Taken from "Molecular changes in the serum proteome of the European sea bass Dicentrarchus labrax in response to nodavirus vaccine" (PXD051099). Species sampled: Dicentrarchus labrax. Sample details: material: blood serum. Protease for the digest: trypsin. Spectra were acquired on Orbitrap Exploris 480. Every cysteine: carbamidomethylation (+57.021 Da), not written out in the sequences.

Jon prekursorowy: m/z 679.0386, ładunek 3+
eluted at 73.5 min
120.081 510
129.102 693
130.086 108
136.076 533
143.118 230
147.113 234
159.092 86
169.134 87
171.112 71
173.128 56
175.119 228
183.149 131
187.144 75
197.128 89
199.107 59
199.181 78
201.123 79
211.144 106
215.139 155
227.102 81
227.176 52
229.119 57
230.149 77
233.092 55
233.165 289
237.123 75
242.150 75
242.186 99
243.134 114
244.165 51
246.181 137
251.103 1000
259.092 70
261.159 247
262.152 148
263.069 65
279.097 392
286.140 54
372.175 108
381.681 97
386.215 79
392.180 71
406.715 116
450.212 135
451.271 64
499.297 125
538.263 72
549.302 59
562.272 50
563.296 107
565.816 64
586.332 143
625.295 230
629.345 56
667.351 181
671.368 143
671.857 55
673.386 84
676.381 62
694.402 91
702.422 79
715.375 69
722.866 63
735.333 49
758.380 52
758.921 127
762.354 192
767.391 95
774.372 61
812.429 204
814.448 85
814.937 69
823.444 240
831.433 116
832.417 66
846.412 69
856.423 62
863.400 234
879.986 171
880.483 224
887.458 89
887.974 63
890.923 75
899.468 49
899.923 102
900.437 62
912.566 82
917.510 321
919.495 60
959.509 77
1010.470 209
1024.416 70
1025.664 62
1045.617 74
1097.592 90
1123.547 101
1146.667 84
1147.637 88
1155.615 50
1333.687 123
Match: FLLKAEPLLFTHSFESR
P(correct): 99%
Also possible: none found
Calculated monoisotopic mass: 2034.0938 Da | Precursor mass error: +0.1 ppm | Share of listed intensity explained: 27% | From protein: Vitellogenin domain-containing protein (pum2, A0A8C4GTF6) | Protein's organism: Dicentrarchus labrax | Order not fixed by the main ion series: F1-L2, A5-E6, P7-L8, F14-E15
Annotation:
mz,ion
175.119,y1
262.152,y2
538.263,y4
625.295,y5
762.354,y6
381.681,y6(2+)
863.400,y7
1010.470,y8
1123.547,y9
1333.687,y11
667.351,y11(2+)
767.391,y13(2+)
831.433,y14(2+)
887.974,y15(2+)
261.159,b2
702.422,b6
912.566,b8
722.866,y12-H2O(2+)
758.380,y13-H2O(2+)
814.448,b14-NH3(2+)
233.165,a2
120.081,immonium F